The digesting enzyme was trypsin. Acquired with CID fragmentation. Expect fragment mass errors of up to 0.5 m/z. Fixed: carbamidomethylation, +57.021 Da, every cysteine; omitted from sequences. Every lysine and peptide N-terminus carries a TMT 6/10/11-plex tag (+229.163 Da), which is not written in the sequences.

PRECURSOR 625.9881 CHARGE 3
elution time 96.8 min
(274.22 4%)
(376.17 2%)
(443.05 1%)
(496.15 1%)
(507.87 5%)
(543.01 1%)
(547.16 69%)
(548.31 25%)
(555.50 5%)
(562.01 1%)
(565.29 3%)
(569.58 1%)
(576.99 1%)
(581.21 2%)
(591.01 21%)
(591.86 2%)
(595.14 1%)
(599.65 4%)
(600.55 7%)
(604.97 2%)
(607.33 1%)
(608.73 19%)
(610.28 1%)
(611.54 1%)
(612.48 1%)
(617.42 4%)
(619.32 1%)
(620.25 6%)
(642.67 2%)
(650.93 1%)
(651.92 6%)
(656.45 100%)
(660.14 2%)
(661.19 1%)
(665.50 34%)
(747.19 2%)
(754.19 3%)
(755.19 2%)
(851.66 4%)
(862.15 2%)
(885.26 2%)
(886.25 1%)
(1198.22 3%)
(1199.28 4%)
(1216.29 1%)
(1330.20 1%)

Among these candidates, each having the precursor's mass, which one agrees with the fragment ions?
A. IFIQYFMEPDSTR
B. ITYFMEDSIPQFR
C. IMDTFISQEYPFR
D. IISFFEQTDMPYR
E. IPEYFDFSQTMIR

Answer: B

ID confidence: very strong
Labelled peaks:
y4++ 274.22
y4+ 547.16
y4+ M+1 548.31
b7++ 565.29
b8-H2O++ 599.65
b8++ 608.73
b9-H2O++ 656.45
y5+ 660.14
y5+ M+1 661.19
b9++ 665.50
y6+ 747.19
b4+ 754.19
b4+ M+1 755.19
y7+ 862.15
b5+ 885.26
b5+ M+1 886.25